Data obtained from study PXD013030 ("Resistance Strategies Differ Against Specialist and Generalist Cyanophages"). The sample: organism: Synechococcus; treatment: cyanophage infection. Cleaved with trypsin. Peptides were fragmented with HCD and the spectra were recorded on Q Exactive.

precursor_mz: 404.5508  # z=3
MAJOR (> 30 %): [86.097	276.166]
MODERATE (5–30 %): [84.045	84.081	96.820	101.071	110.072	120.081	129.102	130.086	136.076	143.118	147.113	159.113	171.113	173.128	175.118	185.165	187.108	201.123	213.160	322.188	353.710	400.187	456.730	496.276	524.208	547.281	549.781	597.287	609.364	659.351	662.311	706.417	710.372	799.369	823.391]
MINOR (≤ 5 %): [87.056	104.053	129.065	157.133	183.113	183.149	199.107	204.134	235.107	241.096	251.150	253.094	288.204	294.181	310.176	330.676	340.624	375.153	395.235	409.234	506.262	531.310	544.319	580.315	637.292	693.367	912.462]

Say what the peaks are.
imm. L/I 86.10 | imm. H 110.07 | int SV-CO 159.11 | a2 173.13 | y1 175.12 | b2-H2O 183.11 | int VI-CO 185.17 | int SV 187.11 | b2 201.12 | int VI 213.16 | int IH 251.15 | int HD 253.09 | y2 276.17 | y7++ 400.19 | y8++ 456.73 | y9++ 506.26 | y5 547.28 | y10++ 549.78 | y6 662.31 | y7 799.37

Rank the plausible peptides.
{"ISVIHDGVDTR": 0.99}